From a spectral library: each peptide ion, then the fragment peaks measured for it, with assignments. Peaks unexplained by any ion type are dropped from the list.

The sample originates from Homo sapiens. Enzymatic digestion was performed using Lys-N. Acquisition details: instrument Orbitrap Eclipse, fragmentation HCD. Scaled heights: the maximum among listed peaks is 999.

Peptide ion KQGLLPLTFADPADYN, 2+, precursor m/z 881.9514
120.081 [288] F immonium
133.061 [259] y1+
136.075 [678] Y immonium
141.103 [101] int PA-CO
169.097 [95] int PA
211.143 [70] int LP
240.135 [81] b2-NH3+
249.123 [76] int TF
279.097 [186] y2-NH3+
284.124 [815] int ADP
296.124 [306] y2+
299.172 [105] int QGL
399.151 [247] int DPAD
427.261 [117] b4+
435.186 [92] int TFAD
447.187 [127] int PADY
512.353 [203] a5+
523.321 [106] b5-NH3+
540.349 [683] b5+
561.232 [74] y5-H2O+
562.215 [223] y5-NH3+
579.238 [759] y5+
645.323 [555] int PLTFAD
750.485 [216] b7+
851.533 [232] b8+
872.951 [81] parent-H2O++
873.440 [144] parent-NH3++
998.598 [192] b9+
1069.637 [161] b10+
1184.660 [999] b11+
1223.557 [97] y11+
1352.760 [141] b13+
1467.786 [349] b14+
Confidence in the match: 99%